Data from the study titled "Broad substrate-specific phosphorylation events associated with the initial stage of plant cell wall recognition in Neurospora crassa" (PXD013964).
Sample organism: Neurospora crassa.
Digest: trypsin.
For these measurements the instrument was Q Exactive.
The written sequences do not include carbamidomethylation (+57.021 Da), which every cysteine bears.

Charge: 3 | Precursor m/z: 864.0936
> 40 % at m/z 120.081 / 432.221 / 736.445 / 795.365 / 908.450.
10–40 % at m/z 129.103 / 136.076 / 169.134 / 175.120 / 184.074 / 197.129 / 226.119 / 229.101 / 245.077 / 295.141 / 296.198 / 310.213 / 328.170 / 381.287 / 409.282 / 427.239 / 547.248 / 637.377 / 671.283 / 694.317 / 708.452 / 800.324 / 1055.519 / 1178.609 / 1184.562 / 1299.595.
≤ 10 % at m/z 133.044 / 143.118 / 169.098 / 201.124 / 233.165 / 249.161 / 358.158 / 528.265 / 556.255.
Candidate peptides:
  VPVLPMVPAGCGLDEFITFDQER 0.99
Monoisotopic mass: 2589.2607 Da
Precursor mass error: -0.7 ppm
Taxon: Neurospora crassa
Observed mass: 2589.259 Da
Peak annotations:
795.365: y6
736.445: b7
120.081: immonium F
432.221: y3
908.450: y7
175.120: y1
694.317: y5
310.213: PVL internal
637.377: b6
197.129: b2
328.170: PMV internal
409.282: b4
245.077: DE internal
547.248: y4
1055.519: y8
296.198: b3
226.119: PAG internal
1299.595: y10
169.134: a2
381.287: a4
229.101: PM internal
1184.562: y9
708.452: a7
1178.609: b12
528.265: y8(2+)
169.098: PA internal
556.255: PAGCGL internal
133.044: immonium C(cam)